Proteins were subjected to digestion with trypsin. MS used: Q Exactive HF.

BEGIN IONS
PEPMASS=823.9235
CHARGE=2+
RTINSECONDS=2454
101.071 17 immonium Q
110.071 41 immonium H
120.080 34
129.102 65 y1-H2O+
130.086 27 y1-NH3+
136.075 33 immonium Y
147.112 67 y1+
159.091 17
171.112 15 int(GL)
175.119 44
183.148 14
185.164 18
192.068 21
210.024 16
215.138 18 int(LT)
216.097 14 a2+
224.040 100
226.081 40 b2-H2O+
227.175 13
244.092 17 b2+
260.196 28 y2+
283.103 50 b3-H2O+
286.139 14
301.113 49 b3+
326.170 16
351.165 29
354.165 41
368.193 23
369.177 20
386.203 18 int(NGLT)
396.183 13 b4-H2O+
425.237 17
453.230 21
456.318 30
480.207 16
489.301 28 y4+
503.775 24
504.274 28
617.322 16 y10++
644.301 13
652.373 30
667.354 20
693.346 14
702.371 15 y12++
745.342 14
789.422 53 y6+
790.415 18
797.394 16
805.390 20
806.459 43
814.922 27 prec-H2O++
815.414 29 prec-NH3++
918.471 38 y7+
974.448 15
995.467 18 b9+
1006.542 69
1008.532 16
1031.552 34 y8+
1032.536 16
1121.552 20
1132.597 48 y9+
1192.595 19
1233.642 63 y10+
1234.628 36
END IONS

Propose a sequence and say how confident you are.
ENGLTTLEHYTQIK [99%]